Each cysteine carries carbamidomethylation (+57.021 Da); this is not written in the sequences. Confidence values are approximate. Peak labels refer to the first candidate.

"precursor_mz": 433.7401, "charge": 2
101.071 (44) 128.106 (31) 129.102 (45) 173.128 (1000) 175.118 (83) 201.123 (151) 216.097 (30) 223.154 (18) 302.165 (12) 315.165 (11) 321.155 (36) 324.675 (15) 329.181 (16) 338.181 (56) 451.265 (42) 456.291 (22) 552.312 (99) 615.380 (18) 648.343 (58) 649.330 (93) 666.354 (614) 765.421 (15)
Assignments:
a_2: 173.128
y_1: 175.118
b_2: 201.123
internal-NT: 216.097
b_3: 315.165
y_2-NH3: 321.155
y_5-H2O^2: 324.675
internal-NTL: 329.181
y_2: 338.181
y_3: 451.265
y_4: 552.312
y_5-H2O: 648.343
y_5-NH3: 649.330
y_5: 666.354
y_6: 765.421
Leading candidate: TVNTLYR
Probability correct: 0.99
Mods: none
Mass error: -0.1 ppm
Explained intensity: 92%
Backbone bonds with an ion: 6 of 6
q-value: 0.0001
Species: Mycolicibacterium smegmatis
Observed mass: 865.466 Da
Residues the ladder does not order: none

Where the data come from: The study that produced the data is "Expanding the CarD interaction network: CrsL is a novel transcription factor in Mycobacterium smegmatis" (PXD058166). Organism: Mycolicibacterium smegmatis. Experimental condition: material: cells; genotype: ApeB-FLAG; treatment: anhydrotetracycline induction; dose: 10 ng/mL anhydrotetracycline; time: stationary phase (24 h); medium: Middlebrook 7H9 with 0.2% glycerol and 0.05% Tween 80; extract: anti-FLAG immunoprecipitation eluate. Protein cleavage by trypsin. Instrument: Orbitrap Fusion Lumos (fragmentation by HCD).